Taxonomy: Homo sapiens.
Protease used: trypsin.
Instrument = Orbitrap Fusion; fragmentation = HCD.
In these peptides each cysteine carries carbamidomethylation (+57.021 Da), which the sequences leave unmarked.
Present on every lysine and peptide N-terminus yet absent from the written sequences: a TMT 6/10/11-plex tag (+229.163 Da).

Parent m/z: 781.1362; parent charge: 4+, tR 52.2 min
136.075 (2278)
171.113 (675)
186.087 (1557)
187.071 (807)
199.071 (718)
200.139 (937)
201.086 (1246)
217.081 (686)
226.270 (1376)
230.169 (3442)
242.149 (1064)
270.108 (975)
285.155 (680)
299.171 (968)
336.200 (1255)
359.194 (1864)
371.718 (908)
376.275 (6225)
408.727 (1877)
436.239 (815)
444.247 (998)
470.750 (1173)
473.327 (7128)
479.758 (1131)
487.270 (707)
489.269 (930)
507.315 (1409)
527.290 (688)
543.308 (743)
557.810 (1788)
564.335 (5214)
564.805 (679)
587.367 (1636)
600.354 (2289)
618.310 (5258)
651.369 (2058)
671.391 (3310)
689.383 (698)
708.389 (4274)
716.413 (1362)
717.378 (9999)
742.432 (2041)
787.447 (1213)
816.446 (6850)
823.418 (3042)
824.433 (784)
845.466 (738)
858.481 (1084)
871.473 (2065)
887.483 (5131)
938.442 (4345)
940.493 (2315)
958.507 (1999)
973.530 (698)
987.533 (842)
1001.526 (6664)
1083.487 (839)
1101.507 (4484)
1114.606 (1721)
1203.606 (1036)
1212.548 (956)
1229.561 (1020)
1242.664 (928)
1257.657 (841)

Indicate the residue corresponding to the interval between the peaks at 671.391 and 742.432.
The match is alanine (A): gap 71.041, residue mass 71.037.

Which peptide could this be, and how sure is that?
- EAGIAAESLGEMAESSGVSEEAAENPK, probability 0.99

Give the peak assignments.
y2+ = 473.33 | y1+ = 376.28 | whole tag = 230.17 | b5+ = 671.39 | b8-H2O+ = 940.49 | b4+ = 600.35 | b7+ = 871.47 | b6+ = 742.43 | b8+ = 958.51 | y3+ = 587.37 | y4+ = 716.41 | y5+ = 787.45 | y6+ = 858.48 | internal AGI = 242.15 | y9+ = 1203.61 | y7+ = 987.53 | b11+ = 1257.66 | b3+ = 487.27

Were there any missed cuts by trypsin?
Missed sites: 0.

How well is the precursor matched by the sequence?
The calculated m/z comes out at 781.1366, for an error of -0.6 ppm.